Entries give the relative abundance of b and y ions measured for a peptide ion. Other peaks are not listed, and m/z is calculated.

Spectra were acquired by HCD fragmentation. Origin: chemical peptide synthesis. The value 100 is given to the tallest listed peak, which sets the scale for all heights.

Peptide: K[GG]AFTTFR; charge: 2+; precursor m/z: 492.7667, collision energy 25
175.119/7 y(1);
314.182/29 b(2);
322.187/5 y(2);
423.235/12 y(3);
461.251/17 b(3);
524.283/30 y(4);
562.298/4 b(4);
663.346/2 b(5);
671.351/100 y(5);
742.388/30 y(6);
810.414/3 b(6)

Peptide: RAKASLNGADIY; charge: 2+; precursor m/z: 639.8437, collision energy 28
182.081/4 y(1);
295.165/4 y(2);
356.240/1 b(3);
435.251/2 b(9)++;
492.765/100 b(10)++;
514.310/2 b(5);
549.307/17 b(11)++;
627.394/3 b(6);
741.437/3 b(7);
798.458/1 b(8);
869.495/4 b(9);
984.522/15 b(10);
1097.606/2 b(11)

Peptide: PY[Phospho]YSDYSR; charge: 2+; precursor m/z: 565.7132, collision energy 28
175.119/13 y(1);
262.151/7 y(2);
341.090/70 b(2);
425.214/58 y(3);
504.153/14 b(3);
540.241/9 y(4);
591.185/5 b(4);
627.273/34 y(5);
706.212/42 b(5);
790.337/100 y(6);
869.275/4 b(6);
956.307/2 b(7);
1033.366/78 y(7)

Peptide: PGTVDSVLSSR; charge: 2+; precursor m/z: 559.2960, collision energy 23
155.081/26 b(2);
256.129/31 b(3);
349.183/20 y(3);
355.198/29 b(4);
462.267/29 y(4);
470.225/66 b(5);
561.336/14 y(5);
648.367/77 y(6);
656.325/6 b(7);
763.394/100 y(7);
769.409/3 b(8);
862.463/37 y(8);
963.511/34 y(9);
1020.532/46 y(10)

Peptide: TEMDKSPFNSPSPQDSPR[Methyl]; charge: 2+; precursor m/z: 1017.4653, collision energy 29
189.135/3 y(1);
231.098/17 b(2);
286.187/5 y(2);
362.138/4 b(3);
373.219/44 y(3);
477.165/21 b(4);
488.246/3 y(4);
605.260/18 b(5);
671.823/3 y(12)++;
692.292/57 b(6);
713.358/14 y(6);
779.386/25 y(14)++;
836.900/5 y(15)++;
897.442/45 y(8);
902.420/10 y(16)++;
984.474/30 y(9);
1050.456/5 b(9);
1098.517/16 y(10);
1137.488/10 b(10);
1245.586/4 y(11);
1342.639/100 y(12);
1429.671/36 y(13);
1661.711/14 b(15)

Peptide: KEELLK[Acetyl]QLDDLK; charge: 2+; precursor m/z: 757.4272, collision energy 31
147.113/56 y(1);
258.145/23 b(2);
260.197/100 y(2);
375.224/34 y(3);
387.187/19 b(3);
392.234/3 b(6)++;
456.263/5 b(7)++;
490.251/32 y(4);
500.271/24 b(4);
570.319/2 b(9)++;
603.335/37 y(5);
613.356/36 b(5);
693.380/3 y(11)++;
731.393/51 y(6);
783.461/42 b(6);
901.499/94 y(7);
911.520/29 b(7);
1014.583/66 y(8);
1024.604/15 b(8);
1127.667/45 y(9);
1139.631/22 b(9);
1254.658/87 b(10);
1256.710/63 y(10);
1367.742/24 b(11);
1385.752/55 y(11)

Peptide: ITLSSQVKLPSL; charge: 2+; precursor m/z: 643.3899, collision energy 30
132.102/23 y(1);
215.139/68 b(2);
219.134/9 y(2);
316.187/100 y(3);
415.255/8 b(4);
429.271/20 y(4);
557.366/35 y(5);
586.848/8 y(11)++;
630.346/7 b(6);
656.434/18 y(6);
729.414/16 b(7);
784.493/7 y(7);
857.509/40 b(8);
871.525/29 y(8);
958.557/43 y(9);
970.593/43 b(9);
1172.688/6 y(11)

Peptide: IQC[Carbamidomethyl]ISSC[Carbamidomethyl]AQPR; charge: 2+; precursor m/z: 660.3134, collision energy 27
175.119/1 y(1);
242.150/48 b(2);
272.172/23 y(2);
400.230/6 y(3);
402.181/32 b(3);
403.185/4 y(7)++;
471.267/5 y(4);
515.265/4 b(4);
539.742/8 y(9)++;
602.297/2 b(5);
603.771/9 y(10)++;
631.298/9 y(5);
718.330/22 y(6);
805.362/71 y(7);
918.446/33 y(8);
1048.455/2 b(9);
1078.477/100 y(9);
1206.535/2 y(10)

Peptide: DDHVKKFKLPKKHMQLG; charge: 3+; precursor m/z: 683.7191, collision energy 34
189.123/14 y(2);
231.061/3 b(2);
317.182/5 y(3);
368.120/100 b(3);
435.727/2 b(7)++;
448.222/3 y(4);
467.188/32 b(4);
469.766/25 y(8)++;
499.775/16 b(8)++;
526.308/4 y(9)++;
556.317/28 b(9)++;
585.281/15 y(5);
595.283/8 b(5);
663.889/4 y(11)++;
668.890/2 b(11)++;
713.376/10 y(6);
723.378/6 b(6);
727.937/2 y(12)++;
791.984/8 y(13)++;
866.988/4 b(14)++;
870.447/5 b(7);
938.524/38 y(8);
998.542/3 b(8);
1051.608/5 y(9);
1111.626/6 b(9)

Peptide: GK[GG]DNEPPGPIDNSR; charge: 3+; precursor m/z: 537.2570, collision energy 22
300.167/3 b(2);
329.643/3 b(5)++;
351.182/29 y(6)++;
376.194/2 y(3);
378.170/17 b(6)++;
415.194/1 b(3);
426.696/4 b(7)++;
428.220/17 y(8)++;
455.207/8 b(8)++;
476.746/100 y(9)++;
491.221/10 y(4);
503.733/2 b(9)++;
529.237/2 b(4);
560.275/1 b(10)++;
604.305/5 y(5);
655.802/2 y(12)++;
658.279/45 b(5);
701.358/21 y(6);
755.332/8 b(6);
758.379/21 y(7);
855.432/33 y(8);
909.406/13 b(8);
952.485/2 y(9)

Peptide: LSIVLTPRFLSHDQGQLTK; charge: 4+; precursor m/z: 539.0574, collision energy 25
147.113/3 y(1);
201.123/34 b(2);
314.207/3 b(3);
413.276/3 b(4);
463.738/3 y(8)++;
543.290/9 y(14)+++;
580.985/44 y(15)+++;
614.007/94 y(16)+++;
651.702/100 y(17)+++;
674.383/3 y(6);
680.713/99 y(18)+++;
763.907/9 y(13)++;
789.410/4 y(7);
814.431/15 y(14)++;
870.973/34 y(15)++;
920.507/21 y(16)++

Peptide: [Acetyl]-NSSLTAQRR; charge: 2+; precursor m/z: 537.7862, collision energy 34
175.119/100 y(1);
244.093/39 b(2);
265.662/8 y(4)++;
316.185/16 y(5)++;
331.125/39 b(3);
331.220/8 y(2);
372.727/23 y(6)++;
416.243/26 y(7)++;
444.209/9 b(4);
459.279/8 y(3);
459.759/48 y(8)++;
530.316/16 y(4);
545.257/12 b(5);
631.363/26 y(5);
744.448/11 y(6);
831.480/5 y(7);
900.453/23 b(8)

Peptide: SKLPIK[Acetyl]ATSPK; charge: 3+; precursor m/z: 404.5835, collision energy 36
147.113/32 y(1);
216.134/27 b(2);
244.166/100 y(2);
270.181/12 b(5)++;
329.218/35 b(3);
331.198/34 y(3);
426.271/22 b(4);
432.245/14 y(4);
503.282/45 y(5);
539.355/9 b(5);
673.388/28 y(6);
786.472/3 y(7);
883.525/3 y(8)